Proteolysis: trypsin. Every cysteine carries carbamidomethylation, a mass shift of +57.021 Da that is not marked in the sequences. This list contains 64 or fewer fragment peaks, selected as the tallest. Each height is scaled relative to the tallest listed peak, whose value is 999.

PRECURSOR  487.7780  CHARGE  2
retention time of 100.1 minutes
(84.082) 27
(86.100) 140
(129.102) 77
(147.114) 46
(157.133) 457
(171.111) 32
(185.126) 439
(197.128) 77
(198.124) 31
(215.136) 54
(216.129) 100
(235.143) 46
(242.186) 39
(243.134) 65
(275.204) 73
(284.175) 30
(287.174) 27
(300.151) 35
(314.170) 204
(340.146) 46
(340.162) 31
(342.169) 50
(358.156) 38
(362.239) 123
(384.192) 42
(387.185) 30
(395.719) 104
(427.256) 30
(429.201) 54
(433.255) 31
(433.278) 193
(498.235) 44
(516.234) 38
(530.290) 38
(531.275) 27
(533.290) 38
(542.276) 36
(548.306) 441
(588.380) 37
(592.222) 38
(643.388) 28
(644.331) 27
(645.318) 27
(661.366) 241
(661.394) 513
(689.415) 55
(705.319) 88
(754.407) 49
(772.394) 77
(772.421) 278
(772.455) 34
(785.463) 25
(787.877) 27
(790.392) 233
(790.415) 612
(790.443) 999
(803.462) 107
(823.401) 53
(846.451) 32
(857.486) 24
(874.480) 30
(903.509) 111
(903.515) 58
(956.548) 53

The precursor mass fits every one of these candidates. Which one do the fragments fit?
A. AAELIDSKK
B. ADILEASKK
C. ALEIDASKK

It is C, ALEIDASKK.

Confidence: 99%
Fragment assignments: y7 790.443, y6 661.394, a2 157.133, y5 548.306, b2 185.126, y7-H2O 772.421, b3 314.170, y4 433.278, y3 362.239, y7(2+) 395.719, y1-H2O 129.102, y2 275.204, internal-LE 243.134, y8 903.515, internal-EIDA 429.201, y1 147.114, y5-H2O 530.290, b5 542.276, internal-IDAS 387.185, b4 427.256, y6-H2O 643.388, y5-NH3 531.275